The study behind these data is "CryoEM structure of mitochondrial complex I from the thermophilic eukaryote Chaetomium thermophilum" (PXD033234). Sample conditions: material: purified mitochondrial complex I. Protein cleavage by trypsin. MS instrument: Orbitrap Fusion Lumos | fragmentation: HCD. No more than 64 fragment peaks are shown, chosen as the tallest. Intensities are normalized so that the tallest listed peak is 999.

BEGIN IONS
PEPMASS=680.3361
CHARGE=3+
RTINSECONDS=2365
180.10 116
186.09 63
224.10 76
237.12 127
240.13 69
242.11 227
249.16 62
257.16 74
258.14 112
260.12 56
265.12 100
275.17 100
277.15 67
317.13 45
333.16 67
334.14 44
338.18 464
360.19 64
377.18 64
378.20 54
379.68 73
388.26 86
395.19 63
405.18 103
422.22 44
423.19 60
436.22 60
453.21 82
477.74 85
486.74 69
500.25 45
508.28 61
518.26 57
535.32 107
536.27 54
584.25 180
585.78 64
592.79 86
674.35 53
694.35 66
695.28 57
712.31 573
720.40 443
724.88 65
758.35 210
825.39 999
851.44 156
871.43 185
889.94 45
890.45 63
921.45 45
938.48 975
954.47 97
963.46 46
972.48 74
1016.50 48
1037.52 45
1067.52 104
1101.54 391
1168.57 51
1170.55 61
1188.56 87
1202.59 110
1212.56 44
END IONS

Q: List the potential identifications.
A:
- LM(ox)DRPELTESMGQFLQK (99%)

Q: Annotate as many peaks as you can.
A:
938.48,y8
720.40,y6
758.35,b6
871.43,b7
851.44,y7
258.14,y2-NH3
535.32,y4
1067.52,y9
275.17,y2
954.47,b8-H2O
1188.56,b10
388.26,y3
477.74,b8-H2O^2
257.16,y2-H2O
972.48,b8
379.68,b6^2
486.74,b8^2
333.16,GQF internal
694.35,b6-CH4SO
585.78,b10-H2O^2
186.09,GQ internal
1170.55,b10-H2O
436.22,b7^2
1168.57,y10
963.46,y16^2
1037.52,b9-CH4SO
889.94,y15^2
317.13,MGQ internal
921.45,y8-NH3
Probably co-isolated: ASTYLLQMDYR (2+, m/z 680.83): b3 260.12, y2 338.18, b4 423.19, y3 453.21, b5 536.27, y4 584.25, y5 712.31, y6 825.39, y8 1101.54, y9 1202.59